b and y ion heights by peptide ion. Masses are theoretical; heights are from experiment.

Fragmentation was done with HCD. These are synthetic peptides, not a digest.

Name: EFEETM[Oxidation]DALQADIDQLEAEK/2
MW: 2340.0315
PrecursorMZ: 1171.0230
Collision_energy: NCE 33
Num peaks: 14
147.113 30 y1
277.118 33 b2
347.193 96 y3
406.161 38 b3
476.235 65 y4
589.319 45 y5
717.378 66 y6
832.405 65 y7
945.489 44 y8
1060.516 68 y9
1131.553 100 y10
1259.611 33 y11
1372.695 76 y12
1558.760 29 y14

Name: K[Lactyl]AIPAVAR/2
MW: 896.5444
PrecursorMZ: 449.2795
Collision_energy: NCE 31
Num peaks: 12
175.119 17 y1
246.156 3 y2
257.161 9 y5 2+
272.160 52 b2
313.703 1 y6 2+
345.224 2 y3
385.245 33 b3
416.262 5 y4
513.314 100 y5
626.398 30 y6
697.436 18 y7
723.440 1 b7

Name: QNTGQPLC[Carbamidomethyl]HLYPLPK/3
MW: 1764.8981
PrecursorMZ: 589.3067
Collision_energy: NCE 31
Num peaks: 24
147.113 32 y1
243.109 7 b2
244.166 100 y2
344.156 1 b3
357.250 3 y3
401.178 9 b4
434.258 11 y7 2+
454.302 12 y4
514.273 14 y8 2+
529.237 2 b5
570.815 4 y9 2+
575.277 3 b10 2+
617.366 23 y5
619.342 51 y10 2+
683.371 1 y11 2+
705.335 2 b12 2+
711.882 8 y12 2+
730.450 11 y6
739.373 1 b7
762.406 3 y13 2+
867.509 10 y7
1027.539 8 y8
1140.623 1 y9
1237.676 9 y10

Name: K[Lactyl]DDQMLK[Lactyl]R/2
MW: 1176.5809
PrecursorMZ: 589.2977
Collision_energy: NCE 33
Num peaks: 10
175.119 100 y1
316.150 18 b2
375.235 9 y2
488.319 7 y3
559.236 8 b4
619.360 6 y4
747.418 9 y5
862.445 22 y6
977.472 14 y7
1003.477 11 b7